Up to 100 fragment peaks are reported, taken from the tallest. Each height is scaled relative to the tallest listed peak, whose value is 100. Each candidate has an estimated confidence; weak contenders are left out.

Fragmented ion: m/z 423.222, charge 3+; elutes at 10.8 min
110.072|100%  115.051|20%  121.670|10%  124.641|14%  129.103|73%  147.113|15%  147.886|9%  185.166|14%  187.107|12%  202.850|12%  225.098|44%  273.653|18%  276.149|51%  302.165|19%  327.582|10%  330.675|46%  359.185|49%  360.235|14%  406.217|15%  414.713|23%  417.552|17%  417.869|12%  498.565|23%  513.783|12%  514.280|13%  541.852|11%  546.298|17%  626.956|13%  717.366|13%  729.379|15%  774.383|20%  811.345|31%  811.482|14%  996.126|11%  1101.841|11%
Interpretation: HSVVAGGGGGEGRK
How sure: 0.99
Modified residues: none
Elemental formula: C51H86N20O18
Monoisotopic mass: 1266.6429 Da
Share of listed intensity explained: 66%
Bond coverage: 8 of 13
Protein: La-related protein 1 (LARP1, Q6PKG0)
Position in protein: 1039-1052
Taxon: Homo sapiens
Precursor neutral mass: 1266.644 Da
Assignments:
110.072,immonium H
115.051,internal-GG
129.103,y1-H2O
147.113,y1
187.107,internal-SV
225.098,b2
273.653,y5^2
276.149,b6^2
302.165,y6^2
330.675,y7^2
359.185,y8^2
360.235,y3
417.552,precursor-NH3^3
546.298,y5
717.366,y8
774.383,y9

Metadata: The origin of the sample is Homo sapiens. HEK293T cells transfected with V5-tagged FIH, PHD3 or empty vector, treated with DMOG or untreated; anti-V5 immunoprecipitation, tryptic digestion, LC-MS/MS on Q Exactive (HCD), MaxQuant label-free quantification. Recorded for this sample: strain: HEK293T; medium: DMEM with 10% fetal calf serum and 2 mM glutamine; method: Q Exactive, HCD, label-free. The protein sample was treated with trypsin for digestion. For these spectra the fragmentation method was HCD.